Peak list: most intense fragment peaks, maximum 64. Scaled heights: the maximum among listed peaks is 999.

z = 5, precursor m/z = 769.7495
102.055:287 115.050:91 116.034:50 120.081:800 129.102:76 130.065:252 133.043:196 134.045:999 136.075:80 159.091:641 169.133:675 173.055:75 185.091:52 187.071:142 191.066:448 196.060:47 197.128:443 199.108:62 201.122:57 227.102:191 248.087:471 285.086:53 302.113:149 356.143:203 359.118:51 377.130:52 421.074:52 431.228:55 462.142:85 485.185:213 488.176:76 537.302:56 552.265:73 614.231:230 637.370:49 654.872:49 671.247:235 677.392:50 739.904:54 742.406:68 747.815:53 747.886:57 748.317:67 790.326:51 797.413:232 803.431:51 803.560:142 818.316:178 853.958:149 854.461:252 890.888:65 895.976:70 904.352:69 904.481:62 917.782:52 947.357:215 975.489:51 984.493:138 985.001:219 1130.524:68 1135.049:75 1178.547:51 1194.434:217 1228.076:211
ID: VPPPVFYNKPPEIDITC[Carbamidomethyl]WDADPVPEEEEGFEGGD (90%)
Elemental formula: C174H246N38O59S
Precursor mass error: -0.7 ppm
Cleavages seen: 14 of 33
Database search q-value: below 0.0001
Protein's organism: Mus musculus
Order not fixed by the main ion series: V1-P2, P3-F6, Y7-I13, W18-D19, A20-D21, P22-V23, P24-F30
Marked peaks:
102.055 287 immonium E
115.050 91 int GG
116.034 50 y1-H2O
120.081 800 immonium F
129.102 76 ?
130.065 252 ?
133.043 196 immonium C(cam)
134.045 999 y1
136.075 80 immonium Y
159.091 641 immonium W
169.133 675 a2
173.055 75 y2-H2O
185.091 52 ?
187.071 142 int DA
191.066 448 y2
196.060 47 ?
197.128 443 b2
199.108 62 int PE-CO
201.122 57 ?
227.102 191 int PE
248.087 471 y3
285.086 53 ?
302.113 149 int WD
356.143 203 int PEE
359.118 51 y4-H2O
377.130 52 y4
421.074 52 ?
431.228 55 ?
462.142 85 int C[Carbamidomethyl]WD
485.185 213 int PEEE
488.176 76 int WDAD
537.302 56 ?
552.265 73 int PPEID
614.231 230 int PEEEE
637.370 49 b6
654.872 49 ?
671.247 235 int PEEEEG
677.392 50 ?
739.904 54 b13²⁺
742.406 68 ?
747.815 53 ?
747.886 57 ?
748.317 67 ?
790.326 51 ?
797.413 232 b14²⁺
803.431 51 ?
803.560 142 ?
818.316 178 ?
853.958 149 b15²⁺
854.461 252 b15²⁺ isotope
890.888 65 ?
895.976 70 b16-NH3²⁺
904.352 69 ?
904.481 62 b16²⁺
917.782 52 ?
947.357 215 ?
975.489 51 b17-H2O²⁺
984.493 138 b17²⁺
985.001 219 b17²⁺ isotope
1130.524 68 ?
1135.049 75 b19²⁺
1178.547 51 ?
1194.434 217 y11
1228.076 211 b21²⁺

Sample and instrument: The sample was prepared from Mus musculus. Experimental condition: material: brain lysate; extract: RNA pulldown eluate (biotin elution). Protease used: trypsin. The instrument used was Q Exactive HF.